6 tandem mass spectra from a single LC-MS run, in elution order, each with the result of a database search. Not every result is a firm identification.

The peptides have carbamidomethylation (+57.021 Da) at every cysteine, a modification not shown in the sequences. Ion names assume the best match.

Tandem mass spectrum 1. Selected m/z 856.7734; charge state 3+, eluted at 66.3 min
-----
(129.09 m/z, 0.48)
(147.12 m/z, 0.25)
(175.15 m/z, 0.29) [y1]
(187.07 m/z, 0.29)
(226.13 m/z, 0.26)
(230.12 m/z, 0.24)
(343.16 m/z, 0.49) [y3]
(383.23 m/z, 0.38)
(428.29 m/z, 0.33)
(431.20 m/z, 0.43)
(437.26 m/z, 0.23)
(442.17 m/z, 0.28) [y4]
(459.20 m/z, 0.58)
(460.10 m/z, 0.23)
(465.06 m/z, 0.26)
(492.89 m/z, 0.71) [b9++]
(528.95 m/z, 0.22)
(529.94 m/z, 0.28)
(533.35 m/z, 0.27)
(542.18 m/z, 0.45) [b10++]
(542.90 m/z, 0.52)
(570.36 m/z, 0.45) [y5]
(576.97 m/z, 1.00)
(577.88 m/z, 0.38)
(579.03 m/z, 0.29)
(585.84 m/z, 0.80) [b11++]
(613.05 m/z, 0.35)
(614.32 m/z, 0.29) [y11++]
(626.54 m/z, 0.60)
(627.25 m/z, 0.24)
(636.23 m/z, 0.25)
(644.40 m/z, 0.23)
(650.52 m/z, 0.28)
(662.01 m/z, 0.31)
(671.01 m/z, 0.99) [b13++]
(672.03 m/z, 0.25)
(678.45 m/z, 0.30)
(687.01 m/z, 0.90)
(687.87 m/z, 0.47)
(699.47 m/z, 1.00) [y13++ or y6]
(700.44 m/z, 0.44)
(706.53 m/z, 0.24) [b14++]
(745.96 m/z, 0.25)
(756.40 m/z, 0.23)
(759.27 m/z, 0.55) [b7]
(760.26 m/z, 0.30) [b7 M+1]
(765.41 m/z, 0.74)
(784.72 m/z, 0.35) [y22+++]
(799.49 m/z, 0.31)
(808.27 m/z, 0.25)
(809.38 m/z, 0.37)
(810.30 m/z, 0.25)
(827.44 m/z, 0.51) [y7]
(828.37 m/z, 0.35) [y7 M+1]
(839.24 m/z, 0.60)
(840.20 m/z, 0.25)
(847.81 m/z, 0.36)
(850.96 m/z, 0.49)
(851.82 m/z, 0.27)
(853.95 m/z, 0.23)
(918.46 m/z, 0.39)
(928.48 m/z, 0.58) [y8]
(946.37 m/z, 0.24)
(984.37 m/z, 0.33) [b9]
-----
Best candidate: SEDRPSSPQVSVAAVETKEQVPAR picked at isotope +1 - 99%
Cleavages seen: 13 of 23

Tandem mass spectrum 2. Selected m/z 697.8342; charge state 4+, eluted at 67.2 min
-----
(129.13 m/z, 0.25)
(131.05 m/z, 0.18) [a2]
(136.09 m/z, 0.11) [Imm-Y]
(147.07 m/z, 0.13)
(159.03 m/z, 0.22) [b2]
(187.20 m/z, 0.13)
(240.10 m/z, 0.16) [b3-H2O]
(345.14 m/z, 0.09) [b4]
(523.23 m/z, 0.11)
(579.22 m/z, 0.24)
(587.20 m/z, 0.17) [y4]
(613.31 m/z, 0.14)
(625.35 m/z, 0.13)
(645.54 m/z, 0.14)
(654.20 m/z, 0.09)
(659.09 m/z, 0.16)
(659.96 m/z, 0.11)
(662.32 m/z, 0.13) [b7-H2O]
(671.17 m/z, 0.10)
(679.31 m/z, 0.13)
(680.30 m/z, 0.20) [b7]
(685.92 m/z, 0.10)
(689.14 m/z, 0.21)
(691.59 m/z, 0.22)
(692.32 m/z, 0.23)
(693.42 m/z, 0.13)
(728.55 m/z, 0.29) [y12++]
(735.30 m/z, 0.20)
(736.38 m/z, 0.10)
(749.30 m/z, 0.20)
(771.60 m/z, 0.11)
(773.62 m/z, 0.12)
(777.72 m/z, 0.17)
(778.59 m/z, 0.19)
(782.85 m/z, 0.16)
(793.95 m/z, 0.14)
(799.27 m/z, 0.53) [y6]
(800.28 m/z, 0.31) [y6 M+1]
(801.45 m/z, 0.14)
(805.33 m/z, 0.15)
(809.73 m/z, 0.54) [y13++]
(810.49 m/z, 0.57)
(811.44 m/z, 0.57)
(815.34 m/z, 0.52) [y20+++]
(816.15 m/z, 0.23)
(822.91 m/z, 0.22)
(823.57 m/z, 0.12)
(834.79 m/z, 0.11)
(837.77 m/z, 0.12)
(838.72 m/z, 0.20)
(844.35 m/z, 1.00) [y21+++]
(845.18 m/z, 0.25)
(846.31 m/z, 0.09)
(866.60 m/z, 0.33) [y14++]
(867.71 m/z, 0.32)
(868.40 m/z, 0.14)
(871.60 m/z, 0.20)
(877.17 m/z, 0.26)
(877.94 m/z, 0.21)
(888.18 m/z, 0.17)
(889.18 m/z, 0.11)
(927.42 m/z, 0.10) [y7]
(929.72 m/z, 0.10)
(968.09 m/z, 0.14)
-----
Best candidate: GTVSPTHYNVIYDDNALKPDHM(ox)QR picked at isotope +1 - 98%
Cleavages seen: 10 of 23

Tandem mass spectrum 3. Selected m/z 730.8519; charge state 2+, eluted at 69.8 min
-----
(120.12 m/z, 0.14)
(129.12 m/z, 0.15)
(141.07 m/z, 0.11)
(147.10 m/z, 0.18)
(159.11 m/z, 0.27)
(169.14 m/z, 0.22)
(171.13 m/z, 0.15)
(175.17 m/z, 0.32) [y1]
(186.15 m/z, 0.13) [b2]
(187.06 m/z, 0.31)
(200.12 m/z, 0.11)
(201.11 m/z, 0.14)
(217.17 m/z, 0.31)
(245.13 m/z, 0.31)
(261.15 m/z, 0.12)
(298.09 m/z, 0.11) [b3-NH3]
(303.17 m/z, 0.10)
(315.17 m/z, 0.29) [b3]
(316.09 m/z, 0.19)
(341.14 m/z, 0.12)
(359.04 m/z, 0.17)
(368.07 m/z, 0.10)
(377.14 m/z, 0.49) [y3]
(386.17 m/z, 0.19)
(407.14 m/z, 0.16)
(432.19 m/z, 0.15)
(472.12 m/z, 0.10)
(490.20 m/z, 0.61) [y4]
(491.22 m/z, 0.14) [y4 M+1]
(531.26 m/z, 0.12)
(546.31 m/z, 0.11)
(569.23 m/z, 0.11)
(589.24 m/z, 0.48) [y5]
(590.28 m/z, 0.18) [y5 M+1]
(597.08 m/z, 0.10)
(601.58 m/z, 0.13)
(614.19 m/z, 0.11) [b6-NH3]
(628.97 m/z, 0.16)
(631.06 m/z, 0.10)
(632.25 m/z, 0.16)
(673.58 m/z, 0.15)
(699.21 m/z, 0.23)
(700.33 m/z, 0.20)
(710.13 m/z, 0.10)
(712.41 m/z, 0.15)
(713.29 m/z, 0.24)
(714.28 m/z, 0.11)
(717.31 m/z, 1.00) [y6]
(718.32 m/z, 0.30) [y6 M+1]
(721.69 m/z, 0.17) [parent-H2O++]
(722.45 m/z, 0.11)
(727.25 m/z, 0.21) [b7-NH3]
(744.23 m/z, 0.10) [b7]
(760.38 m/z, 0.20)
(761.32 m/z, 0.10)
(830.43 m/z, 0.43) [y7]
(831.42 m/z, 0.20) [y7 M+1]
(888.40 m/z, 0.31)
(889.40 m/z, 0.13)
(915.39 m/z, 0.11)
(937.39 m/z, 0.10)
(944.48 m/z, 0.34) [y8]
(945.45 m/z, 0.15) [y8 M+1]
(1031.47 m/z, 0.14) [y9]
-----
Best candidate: ANEN(deam)SNIQVLSDR - 65% / AN(deam)ENSNIQVLSDR - 30%
These differ only in where the modification sits.

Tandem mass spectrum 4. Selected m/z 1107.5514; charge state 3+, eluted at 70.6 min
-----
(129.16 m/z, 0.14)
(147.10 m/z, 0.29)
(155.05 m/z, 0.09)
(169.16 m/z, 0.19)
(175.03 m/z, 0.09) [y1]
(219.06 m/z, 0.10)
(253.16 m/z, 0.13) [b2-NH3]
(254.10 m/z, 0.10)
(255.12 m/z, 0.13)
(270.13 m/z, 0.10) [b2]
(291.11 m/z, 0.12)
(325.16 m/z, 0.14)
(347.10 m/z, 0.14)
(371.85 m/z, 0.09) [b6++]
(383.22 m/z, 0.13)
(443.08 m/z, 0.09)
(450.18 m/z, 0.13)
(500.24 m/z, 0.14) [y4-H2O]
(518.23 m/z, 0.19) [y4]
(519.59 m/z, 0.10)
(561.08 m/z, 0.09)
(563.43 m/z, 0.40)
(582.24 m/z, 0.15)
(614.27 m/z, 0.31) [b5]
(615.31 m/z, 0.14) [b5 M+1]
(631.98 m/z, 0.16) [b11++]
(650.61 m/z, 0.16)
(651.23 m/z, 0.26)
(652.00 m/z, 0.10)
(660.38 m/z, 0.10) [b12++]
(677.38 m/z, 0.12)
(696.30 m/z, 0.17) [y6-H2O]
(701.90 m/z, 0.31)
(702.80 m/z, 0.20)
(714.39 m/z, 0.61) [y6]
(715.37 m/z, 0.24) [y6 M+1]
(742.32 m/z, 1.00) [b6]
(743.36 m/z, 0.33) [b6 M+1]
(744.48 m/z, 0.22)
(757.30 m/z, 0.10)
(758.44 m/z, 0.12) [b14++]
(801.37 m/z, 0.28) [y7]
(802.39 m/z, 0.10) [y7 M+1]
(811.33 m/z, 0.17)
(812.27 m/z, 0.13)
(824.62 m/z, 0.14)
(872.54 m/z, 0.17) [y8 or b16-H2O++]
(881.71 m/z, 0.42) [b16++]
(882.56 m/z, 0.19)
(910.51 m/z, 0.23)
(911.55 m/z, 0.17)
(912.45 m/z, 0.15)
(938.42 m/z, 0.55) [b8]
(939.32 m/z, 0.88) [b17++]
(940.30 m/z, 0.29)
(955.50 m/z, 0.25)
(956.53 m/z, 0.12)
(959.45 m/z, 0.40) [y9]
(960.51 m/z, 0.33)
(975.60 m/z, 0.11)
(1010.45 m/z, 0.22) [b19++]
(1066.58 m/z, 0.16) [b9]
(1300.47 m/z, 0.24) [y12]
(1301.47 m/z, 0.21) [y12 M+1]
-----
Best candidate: LRQSEQPVKPVGPVMDDAAPEDSASPVSQQR picked at isotope +2 - 99%
Cleavages seen: 16 of 30

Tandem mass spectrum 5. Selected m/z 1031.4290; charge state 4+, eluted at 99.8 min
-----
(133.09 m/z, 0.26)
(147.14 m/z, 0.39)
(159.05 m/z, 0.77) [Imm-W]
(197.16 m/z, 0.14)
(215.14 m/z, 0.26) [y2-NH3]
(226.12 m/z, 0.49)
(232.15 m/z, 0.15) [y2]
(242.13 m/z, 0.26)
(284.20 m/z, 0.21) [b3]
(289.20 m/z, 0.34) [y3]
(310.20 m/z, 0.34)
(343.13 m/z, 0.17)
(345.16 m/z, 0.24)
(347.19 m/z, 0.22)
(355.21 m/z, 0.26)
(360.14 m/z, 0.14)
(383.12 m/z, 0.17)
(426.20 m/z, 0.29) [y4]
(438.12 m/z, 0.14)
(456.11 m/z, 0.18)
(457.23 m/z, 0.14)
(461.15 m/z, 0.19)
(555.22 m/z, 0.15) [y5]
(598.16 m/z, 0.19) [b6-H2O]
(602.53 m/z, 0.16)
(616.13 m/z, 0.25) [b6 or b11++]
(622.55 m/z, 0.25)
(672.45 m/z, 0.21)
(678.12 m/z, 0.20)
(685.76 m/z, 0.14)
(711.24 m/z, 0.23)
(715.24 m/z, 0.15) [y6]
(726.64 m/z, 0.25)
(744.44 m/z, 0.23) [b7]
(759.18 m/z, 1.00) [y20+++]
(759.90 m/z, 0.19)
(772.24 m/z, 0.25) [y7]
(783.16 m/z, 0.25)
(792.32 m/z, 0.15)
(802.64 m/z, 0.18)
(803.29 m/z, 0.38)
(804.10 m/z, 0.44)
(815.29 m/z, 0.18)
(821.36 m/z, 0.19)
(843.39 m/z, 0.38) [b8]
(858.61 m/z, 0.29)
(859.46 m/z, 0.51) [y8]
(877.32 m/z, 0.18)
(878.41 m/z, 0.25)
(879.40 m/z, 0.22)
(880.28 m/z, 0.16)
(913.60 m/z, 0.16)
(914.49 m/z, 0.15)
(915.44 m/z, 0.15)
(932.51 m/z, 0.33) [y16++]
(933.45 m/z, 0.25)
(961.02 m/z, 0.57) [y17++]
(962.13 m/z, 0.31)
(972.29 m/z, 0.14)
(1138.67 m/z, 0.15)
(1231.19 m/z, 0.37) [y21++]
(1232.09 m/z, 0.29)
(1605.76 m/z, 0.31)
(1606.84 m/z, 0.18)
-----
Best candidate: GIITCAQVQCVSACIWPQEGPSDCCPQCSGCEHGGR picked at isotope +1 - 98%
Cleavages seen: 14 of 35

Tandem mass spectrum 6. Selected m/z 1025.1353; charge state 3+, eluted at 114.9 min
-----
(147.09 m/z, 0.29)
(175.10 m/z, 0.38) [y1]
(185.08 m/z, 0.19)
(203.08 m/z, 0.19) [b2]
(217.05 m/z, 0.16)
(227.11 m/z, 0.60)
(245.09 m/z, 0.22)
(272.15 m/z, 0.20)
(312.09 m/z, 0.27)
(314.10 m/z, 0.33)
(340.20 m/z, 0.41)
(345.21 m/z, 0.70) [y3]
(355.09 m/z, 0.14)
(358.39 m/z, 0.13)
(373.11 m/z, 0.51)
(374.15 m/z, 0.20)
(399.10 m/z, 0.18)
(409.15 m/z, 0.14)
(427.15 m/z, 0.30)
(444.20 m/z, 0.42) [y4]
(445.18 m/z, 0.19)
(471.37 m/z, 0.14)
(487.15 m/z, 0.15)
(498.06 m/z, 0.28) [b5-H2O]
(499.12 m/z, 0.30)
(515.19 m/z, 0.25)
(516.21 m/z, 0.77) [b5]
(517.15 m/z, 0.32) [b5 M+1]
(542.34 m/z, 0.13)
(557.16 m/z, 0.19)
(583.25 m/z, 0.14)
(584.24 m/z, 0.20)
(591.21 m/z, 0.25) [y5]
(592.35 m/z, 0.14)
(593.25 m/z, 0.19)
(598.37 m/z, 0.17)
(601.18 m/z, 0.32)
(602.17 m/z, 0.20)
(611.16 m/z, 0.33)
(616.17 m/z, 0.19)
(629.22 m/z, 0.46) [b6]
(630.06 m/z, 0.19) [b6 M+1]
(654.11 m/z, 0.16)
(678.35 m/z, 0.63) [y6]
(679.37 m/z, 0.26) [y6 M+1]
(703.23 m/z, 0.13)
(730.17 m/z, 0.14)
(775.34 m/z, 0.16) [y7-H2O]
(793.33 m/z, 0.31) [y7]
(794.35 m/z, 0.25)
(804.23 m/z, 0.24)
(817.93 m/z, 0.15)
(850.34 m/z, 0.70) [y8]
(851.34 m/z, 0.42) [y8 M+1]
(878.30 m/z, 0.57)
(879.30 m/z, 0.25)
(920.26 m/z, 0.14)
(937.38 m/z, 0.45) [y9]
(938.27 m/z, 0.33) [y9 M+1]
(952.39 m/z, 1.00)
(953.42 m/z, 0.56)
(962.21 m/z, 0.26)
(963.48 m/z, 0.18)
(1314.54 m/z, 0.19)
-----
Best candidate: SDSPEIPFQAATGSSDGLDSSSSGN(deam)SFVGLR - 85%
Error: +1.5 ppm
Cleavages seen: 11 of 30

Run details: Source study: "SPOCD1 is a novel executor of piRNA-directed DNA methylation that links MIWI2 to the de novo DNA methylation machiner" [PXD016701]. The material is from Mus musculus. Recorded for this sample: material: foetal testis; time: embryonic day 16.5; genotype: Spocd1 HA-tagged (Spocd1HA/+); treatment: benzonase; extract: anti-HA immunoprecipitation. The peptides come from proteins digested with trypsin. Acquired on Orbitrap Fusion Lumos with HCD. Fragment tolerance: 0.5 m/z.